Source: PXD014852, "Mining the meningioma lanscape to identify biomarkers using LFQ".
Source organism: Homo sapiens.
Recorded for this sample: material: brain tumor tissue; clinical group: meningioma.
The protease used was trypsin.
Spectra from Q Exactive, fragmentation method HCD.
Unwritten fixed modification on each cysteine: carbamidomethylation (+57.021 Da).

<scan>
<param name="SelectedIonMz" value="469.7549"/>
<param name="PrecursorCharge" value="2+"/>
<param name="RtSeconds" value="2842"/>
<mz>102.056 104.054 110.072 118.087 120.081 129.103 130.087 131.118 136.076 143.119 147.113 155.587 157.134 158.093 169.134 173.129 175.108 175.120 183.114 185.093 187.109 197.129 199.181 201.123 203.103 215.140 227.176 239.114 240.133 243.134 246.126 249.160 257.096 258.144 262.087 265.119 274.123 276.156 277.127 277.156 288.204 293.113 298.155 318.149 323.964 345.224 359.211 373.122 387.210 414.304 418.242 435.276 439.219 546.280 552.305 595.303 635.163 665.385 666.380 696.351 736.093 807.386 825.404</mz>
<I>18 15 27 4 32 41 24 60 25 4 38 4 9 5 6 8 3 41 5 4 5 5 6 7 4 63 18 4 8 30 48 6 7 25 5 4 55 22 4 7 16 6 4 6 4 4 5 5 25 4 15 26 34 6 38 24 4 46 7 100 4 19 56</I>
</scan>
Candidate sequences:
1. LCILYEK: high
PTMs: only the fixed ones; Share of listed intensity explained: 38%; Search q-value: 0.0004; Protein match: Protein-glutamine gamma-glutamyltransferase 2 (TGM2, P21980); Measured neutral mass: 937.495 Da
Peak identities: 102.056 imm E, 129.103 y1-H2O+, 130.087 y1-NH3+, 136.076 imm Y, 147.113 y1+, 246.126 a2+, 258.144 y2-H2O+, 274.123 b2+, 276.156 y2+, 359.211 a3+, 387.210 b3+, 439.219 y3+, 552.305 y4+, 665.385 y5+